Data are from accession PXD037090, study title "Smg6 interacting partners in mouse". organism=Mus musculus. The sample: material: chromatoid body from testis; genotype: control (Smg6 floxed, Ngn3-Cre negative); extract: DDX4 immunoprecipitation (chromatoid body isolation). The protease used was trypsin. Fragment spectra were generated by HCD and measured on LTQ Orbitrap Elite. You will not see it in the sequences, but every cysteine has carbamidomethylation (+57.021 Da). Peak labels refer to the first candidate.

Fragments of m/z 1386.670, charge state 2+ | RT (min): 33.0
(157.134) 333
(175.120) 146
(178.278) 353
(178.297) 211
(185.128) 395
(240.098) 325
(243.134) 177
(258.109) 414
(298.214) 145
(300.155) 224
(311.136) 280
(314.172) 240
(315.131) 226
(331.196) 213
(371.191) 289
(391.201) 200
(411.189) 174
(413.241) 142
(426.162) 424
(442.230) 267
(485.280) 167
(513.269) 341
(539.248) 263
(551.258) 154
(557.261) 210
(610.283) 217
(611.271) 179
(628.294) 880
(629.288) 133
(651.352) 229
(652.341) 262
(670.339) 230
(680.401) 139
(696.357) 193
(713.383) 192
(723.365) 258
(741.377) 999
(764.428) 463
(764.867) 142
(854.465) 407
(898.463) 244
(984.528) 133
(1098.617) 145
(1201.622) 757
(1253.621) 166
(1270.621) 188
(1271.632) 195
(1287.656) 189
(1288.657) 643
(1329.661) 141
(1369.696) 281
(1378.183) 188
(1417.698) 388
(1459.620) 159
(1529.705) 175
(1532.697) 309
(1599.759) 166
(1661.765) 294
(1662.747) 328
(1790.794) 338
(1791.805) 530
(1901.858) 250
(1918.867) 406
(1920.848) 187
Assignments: y4 391.20, y11 1201.62, y12 1288.66, y13 1417.70, y15 1661.77, y16 1790.79, y17 1918.87, b2 185.13, b3 314.17, b4 442.23, b5 513.27, b6 628.29, b7 741.38, b8 854.47, y12-NH3 1271.63, y17-NH3 1901.86, b6-H2O 610.28, b6-NH3 611.27, b7-H2O 723.37, a2 157.13, a7 713.38, int. EQ-H2O 240.10, int. IE 243.13, int. EQ 258.11, int. ADL 300.16, int. QAD 315.13, int. IEQ 371.19, int. ADLL 413.24, y16 isotope 1791.81
Match: AIEQADLLQEEDESPRSVLEEMGLA (prob. 0.99)
Modifications: none
Formula: C116H190N30O46S
Theoretical neutral mass: 2771.3171 Da
Bond coverage: 13 of 24
Protein: AP-1 complex subunit sigma-1A (Ap1s1, P61967)
Position in protein: 134-158
Protein's organism: Mus musculus
Measured neutral mass: 2771.325 Da